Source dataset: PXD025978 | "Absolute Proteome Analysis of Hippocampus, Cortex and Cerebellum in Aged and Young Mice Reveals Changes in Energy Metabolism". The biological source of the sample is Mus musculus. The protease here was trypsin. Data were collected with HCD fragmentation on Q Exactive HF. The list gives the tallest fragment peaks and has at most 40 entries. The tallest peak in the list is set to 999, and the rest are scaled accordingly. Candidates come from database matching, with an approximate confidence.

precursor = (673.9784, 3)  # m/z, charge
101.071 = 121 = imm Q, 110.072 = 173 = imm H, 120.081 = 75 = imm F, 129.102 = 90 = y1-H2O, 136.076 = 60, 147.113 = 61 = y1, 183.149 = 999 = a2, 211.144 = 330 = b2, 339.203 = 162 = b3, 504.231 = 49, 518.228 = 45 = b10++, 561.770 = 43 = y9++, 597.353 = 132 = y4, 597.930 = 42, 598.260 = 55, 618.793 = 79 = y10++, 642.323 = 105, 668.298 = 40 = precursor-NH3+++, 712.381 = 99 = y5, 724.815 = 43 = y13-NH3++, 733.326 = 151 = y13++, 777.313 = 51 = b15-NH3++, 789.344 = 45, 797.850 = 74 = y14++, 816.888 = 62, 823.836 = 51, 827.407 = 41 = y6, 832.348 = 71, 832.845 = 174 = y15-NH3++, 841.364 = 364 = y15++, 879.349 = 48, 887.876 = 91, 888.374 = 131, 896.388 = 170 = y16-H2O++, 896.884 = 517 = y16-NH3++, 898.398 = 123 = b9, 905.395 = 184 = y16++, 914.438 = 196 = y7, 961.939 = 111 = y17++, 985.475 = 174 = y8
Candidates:
#1 PIQSEGGDNHASDDFFRK 99%
Elemental formula: C86H126N26O31
Theoretical neutral mass: 2018.9082 Da
Precursor error: +2.5 ppm
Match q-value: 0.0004
Species: Mus musculus
Precursor neutral mass: 2018.913 Da
Residues the ladder does not order: G6-D8, F15-R17